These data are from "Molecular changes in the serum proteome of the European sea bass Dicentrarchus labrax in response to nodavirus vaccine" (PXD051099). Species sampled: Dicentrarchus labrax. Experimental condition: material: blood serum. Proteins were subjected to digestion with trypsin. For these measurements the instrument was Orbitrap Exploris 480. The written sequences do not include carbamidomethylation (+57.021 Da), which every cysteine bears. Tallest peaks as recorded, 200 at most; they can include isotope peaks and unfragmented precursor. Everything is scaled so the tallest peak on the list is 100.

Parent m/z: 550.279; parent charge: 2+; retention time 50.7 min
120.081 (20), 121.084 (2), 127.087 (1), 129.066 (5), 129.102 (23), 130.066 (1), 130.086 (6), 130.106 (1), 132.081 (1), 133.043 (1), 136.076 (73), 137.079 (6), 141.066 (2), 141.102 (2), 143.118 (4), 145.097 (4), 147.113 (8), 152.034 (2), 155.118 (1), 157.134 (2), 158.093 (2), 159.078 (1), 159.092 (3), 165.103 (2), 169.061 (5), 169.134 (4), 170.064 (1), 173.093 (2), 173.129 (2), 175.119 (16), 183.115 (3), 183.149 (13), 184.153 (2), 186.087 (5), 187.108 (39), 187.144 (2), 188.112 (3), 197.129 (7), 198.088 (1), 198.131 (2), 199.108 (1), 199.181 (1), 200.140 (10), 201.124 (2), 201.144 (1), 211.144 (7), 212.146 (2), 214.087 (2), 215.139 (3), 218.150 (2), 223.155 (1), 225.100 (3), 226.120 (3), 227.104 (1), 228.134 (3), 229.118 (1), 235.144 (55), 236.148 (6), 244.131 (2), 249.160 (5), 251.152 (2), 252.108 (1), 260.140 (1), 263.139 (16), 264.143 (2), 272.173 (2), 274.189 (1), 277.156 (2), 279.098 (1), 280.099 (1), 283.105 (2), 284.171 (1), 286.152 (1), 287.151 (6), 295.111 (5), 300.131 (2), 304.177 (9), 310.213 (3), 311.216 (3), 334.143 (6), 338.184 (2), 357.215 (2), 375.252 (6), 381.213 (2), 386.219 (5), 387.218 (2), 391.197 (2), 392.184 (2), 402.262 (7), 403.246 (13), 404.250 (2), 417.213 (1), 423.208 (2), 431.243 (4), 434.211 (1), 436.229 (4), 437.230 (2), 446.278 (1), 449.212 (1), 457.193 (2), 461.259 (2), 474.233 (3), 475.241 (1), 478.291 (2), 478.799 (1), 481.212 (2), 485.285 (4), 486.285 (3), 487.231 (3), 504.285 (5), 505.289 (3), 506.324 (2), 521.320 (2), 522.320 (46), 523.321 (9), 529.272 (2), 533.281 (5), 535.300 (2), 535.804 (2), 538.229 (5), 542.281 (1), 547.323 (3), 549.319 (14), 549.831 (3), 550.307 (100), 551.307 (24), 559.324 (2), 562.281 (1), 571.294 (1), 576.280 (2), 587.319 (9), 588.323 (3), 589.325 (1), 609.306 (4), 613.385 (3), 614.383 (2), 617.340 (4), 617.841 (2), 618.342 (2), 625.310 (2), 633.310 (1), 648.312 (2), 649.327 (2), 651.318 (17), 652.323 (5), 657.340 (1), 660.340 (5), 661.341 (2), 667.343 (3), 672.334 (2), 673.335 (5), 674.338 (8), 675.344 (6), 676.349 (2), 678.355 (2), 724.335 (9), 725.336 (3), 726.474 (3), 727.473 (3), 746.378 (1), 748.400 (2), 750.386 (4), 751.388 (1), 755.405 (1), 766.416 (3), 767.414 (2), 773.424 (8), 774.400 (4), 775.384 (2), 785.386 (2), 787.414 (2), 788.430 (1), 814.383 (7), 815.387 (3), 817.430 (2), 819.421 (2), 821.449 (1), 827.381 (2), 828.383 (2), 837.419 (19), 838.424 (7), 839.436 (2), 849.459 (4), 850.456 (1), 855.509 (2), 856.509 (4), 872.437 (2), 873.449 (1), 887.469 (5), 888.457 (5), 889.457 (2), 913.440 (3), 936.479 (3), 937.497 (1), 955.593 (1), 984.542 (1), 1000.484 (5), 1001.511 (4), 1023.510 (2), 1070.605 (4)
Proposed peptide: VYLDKFM[Oxidation]PA
Confidence: 99%
Close rivals: none in contention
Mods: oxidation on M7 | Intensity explained: 32% | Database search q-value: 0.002 | Protein match: Apolipoprotein A-II (apoa2, A0A8C4DAE6) | Protein positions: 134-142 | Neutral mass: 1098.543 Da | Order not fixed by the main ion series: P8-A9
Peak labels:
Imm-Y	136.08
a2	235.14
y2	187.11
Imm-F	120.08
y7	837.42
b2	263.14
y6	724.34
y7-CH4SO	773.42
y7 isotope	838.42
a2 isotope	236.15
Imm-Y isotope	137.08
y3	334.14
internal-LDKF	504.29
y8	1000.48
y6-CH4SO	660.34
internal-DKFM[Oxidation]	538.23
y5	609.31
b6	766.42
y6 isotope	725.34
y8-CH4SO	936.48
internal-LDKF isotope	505.29
y2 isotope	188.11
internal-LDK	357.22
b6-H2O	748.40
internal-YLD	392.18
internal-KFM[Oxidation]	423.21
b2 isotope	264.14
Imm-F isotope	121.08
y4	481.21
y6-CH4SO isotope	661.34
b6 isotope	767.41
internal-DKF	391.20
y4-CH4SO	417.21